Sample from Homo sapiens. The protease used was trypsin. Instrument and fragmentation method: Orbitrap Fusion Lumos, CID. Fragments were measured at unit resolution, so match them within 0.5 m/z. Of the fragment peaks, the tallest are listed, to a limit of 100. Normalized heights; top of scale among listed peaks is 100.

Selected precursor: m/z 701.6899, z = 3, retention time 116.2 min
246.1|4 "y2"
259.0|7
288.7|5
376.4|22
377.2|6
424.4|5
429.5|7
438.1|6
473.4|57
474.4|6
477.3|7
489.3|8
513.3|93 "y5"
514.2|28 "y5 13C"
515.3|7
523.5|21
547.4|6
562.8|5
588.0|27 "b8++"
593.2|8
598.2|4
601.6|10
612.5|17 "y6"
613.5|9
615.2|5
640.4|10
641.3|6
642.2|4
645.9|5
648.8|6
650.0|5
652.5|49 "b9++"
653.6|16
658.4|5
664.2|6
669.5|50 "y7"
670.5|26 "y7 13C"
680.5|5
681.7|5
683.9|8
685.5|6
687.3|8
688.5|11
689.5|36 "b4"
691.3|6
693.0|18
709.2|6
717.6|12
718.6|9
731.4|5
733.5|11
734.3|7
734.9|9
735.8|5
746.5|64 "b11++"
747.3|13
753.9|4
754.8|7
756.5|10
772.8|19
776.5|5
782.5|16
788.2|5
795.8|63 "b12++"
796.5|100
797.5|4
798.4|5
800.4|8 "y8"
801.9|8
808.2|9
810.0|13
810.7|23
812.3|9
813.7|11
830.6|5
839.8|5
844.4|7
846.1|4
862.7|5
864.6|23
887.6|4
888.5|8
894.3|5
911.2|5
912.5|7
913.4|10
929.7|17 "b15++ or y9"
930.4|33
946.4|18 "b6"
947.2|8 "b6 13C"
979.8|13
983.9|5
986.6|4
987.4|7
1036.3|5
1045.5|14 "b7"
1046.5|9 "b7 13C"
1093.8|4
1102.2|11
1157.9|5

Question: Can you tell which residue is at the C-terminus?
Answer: Arginine, i.e. R.

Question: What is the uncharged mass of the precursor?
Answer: 2102.048 Da, obtained as 3 × (m/z − 1.00728).

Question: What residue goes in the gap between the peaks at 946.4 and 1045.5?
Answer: Taking the difference yields 99.1, in agreement with valine (V), residue mass 99.1.

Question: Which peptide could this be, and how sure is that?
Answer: [+229.1629]-ELGC[+57.0215]WAVEEMGVPVAAR
Match probability: 99%

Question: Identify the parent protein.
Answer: HAUS augmin-like complex subunit 5 (HAUS5, O94927), residues 9 to 25.

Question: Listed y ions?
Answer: y2, y5, y6, y7 and y8.